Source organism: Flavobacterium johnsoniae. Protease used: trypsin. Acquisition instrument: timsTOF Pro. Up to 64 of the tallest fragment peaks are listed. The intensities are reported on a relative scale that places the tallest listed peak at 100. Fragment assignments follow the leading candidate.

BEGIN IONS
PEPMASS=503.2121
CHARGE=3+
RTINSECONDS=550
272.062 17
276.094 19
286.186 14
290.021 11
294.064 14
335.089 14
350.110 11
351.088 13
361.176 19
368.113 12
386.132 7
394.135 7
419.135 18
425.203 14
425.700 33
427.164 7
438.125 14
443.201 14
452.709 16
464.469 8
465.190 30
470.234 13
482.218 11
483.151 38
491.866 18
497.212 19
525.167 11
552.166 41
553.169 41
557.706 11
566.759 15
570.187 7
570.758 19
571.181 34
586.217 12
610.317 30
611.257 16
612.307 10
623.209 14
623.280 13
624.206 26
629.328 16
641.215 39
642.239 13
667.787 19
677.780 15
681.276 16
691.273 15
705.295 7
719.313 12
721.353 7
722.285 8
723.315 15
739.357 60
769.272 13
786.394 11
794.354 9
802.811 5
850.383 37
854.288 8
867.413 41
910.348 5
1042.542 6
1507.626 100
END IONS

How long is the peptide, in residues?
It contains 12 residues.

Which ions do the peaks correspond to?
{"610.317": "y4", "739.357": "y5", "867.413": "y6", "570.758": "y9++", "368.113": "b3", "483.151": "b4", "570.187": "b5", "641.215": "b6", "769.272": "b7", "286.186": "y2-NH3", "721.353": "y5-H2O", "361.176": "y5-H2O++", "850.383": "y6-NH3", "425.203": "y6-H2O++", "425.700": "y6-NH3++", "350.110": "b3-H2O", "552.166": "b5-H2O", "623.209": "b6-H2O", "497.212": "precursor-H2O+++", "1507.626": "precursor"}

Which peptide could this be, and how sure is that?
HDDDSAQEC[Carbamidomethyl]FRK
Estimated probability: 99%

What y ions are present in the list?
y4, y5, y6 and y9.

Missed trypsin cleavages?
1: after R11.